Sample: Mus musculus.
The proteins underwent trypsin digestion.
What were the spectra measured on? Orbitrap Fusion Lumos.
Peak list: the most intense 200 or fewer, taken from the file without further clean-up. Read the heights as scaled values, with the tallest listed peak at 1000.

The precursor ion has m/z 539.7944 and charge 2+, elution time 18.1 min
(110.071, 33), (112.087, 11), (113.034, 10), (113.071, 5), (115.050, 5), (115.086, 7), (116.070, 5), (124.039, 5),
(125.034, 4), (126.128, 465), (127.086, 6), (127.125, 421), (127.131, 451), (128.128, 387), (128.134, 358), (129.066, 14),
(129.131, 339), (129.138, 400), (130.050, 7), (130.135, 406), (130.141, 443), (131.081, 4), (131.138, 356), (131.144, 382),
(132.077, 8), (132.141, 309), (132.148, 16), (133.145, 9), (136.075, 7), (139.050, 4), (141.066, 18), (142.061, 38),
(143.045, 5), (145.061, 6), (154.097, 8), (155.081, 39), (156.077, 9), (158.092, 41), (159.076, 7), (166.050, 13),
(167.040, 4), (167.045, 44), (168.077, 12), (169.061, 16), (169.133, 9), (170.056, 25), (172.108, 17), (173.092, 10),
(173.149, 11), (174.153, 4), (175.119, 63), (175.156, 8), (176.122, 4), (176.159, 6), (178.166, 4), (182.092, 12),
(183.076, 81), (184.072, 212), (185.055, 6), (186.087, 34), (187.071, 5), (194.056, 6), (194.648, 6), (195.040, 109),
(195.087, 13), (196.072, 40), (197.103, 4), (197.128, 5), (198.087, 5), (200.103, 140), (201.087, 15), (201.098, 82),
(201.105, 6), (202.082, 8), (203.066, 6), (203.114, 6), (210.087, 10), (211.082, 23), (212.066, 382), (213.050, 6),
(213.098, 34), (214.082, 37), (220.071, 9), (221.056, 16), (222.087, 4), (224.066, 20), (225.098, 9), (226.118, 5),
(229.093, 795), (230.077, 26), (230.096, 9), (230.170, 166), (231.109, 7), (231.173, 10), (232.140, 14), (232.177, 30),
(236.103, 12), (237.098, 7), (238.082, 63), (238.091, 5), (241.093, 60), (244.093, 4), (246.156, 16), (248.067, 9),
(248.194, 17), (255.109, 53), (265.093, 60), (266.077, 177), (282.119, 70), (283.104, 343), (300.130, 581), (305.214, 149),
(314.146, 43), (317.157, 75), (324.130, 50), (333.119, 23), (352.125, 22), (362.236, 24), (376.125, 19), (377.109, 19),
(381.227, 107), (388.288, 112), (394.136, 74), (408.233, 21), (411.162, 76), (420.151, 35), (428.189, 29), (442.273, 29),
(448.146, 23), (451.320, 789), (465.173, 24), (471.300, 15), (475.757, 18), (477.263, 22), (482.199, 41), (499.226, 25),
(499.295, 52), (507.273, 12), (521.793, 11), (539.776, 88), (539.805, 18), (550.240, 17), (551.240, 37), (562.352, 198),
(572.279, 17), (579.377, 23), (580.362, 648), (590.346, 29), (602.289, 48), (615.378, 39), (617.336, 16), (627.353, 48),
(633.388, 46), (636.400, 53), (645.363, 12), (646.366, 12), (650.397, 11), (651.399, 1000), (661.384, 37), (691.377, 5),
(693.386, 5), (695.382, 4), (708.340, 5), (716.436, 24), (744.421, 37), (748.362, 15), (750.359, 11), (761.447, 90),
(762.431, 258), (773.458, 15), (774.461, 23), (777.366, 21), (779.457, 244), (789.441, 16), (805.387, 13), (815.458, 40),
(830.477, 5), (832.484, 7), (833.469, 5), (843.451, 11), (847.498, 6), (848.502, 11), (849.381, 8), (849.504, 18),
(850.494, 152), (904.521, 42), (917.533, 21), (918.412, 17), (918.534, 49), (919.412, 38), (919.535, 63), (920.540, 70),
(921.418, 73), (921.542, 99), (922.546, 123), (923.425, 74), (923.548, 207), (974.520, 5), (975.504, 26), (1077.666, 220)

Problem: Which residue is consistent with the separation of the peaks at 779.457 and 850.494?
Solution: The peaks are 71.037 apart, matching alanine (A) with residue mass 71.037.

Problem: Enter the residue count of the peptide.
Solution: The peptide has 7 residues.

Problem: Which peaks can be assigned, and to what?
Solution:
  126.128 reporter
  127.125 reporter
  127.131 reporter
  128.128 reporter
  128.134 reporter
  129.131 reporter
  129.138 reporter
  130.135 reporter
  130.141 reporter
  131.138 reporter
  131.144 reporter
  132.141 reporter
  132.148 reporter
  133.145 reporter
  158.092 internal NA-CO
  172.108 internal AQ-CO
  173.092 internal AE-CO
  183.076 internal AE-H2O
  186.087 internal NA
  200.103 internal AQ
  201.087 internal AE
  201.098 a2
  201.105 internal AQ+i
  211.082 b2-H2O
  212.066 b2-NH3
  229.093 b2
  230.096 b2+i
  282.119 b3-H2O
  283.104 b3-NH3
  300.130 b3
  305.214 tag ion
  314.146 internal NAQ
  381.227 y4-H2O²⁺
  411.162 b4-NH3
  428.189 b4
  451.320 y1
  482.199 b5-NH3
  499.226 b5
  562.352 y2-H2O
  580.362 y2
  633.388 y3-H2O
  651.399 y3
  761.447 y4-H2O
  762.431 y4-NH3
  779.457 y4
  832.484 y5-H2O
  833.469 y5-NH3
  850.494 y5

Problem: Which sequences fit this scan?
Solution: NNAQAEK[+304.2071] (0.98)

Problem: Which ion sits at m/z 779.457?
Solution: Assignment for m/z 779.457: y4, i.e. the last 4 residues (QAEK), charge 1+.